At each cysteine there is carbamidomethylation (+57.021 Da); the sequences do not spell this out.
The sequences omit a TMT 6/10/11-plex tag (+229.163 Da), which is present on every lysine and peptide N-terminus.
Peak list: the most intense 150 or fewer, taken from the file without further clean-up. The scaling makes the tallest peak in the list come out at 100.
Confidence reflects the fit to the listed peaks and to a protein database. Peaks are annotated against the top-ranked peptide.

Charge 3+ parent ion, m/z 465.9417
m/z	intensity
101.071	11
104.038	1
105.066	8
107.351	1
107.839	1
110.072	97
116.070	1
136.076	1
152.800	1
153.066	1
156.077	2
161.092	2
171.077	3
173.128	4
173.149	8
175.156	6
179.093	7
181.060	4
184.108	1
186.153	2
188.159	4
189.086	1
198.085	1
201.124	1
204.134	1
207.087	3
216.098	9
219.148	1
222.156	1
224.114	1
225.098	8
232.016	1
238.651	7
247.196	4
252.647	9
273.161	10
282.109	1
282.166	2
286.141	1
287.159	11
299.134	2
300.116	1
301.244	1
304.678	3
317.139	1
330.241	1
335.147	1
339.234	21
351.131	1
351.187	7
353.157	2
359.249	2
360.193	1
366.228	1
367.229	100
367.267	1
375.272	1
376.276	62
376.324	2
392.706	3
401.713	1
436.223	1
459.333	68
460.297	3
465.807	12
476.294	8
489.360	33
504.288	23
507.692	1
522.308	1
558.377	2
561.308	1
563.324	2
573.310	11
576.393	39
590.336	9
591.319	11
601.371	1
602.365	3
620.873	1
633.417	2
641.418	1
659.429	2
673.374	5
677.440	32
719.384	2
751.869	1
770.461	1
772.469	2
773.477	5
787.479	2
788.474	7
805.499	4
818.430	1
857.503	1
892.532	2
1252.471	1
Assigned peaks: 376.276 y1, 489.360 y2, 576.393 y3, 677.440 y4, 805.499 y5, 892.532 y6, 367.229 b1, 504.288 b2, 252.647 b2^2, 591.319 b3, 719.384 b4, 360.193 b4^2, 359.249 y1-17, 558.377 y3-18, 659.429 y4-18, 788.474 y5-17, 573.310 b3-18, 287.159 b3-18^2, 351.187 b4-18^2, 401.713 b5-18^2, 339.234 a1, 476.294 a2, 563.324 a3, 161.092 int. TS-28, 171.077 int. TS-18, 173.128 int. SL-28, 189.086 int. TS, 201.124 int. SL, 207.087 int. HS-18, 216.098 int. SQ, 225.098 int. HS, 335.147 int. HSQ-18, 353.157 int. HSQ, 101.071 Q immonium, 110.072 H immonium
Suggested sequence: HHSQTSLK, 0.99
Modifications: only the fixed ones | Theoretical neutral mass: 1394.8036 Da | Backbone bonds with an ion: 7 of 7 | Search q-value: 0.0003 | Organism: Homo sapiens | Neutral mass: 1394.803 Da | Residues whose order the peaks leave open: none

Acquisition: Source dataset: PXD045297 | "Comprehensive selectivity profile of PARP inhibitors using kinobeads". Sample origin: Homo sapiens. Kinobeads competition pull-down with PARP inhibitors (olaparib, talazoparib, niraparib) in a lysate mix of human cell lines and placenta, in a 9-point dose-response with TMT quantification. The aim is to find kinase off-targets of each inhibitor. The proteins had been digested by trypsin.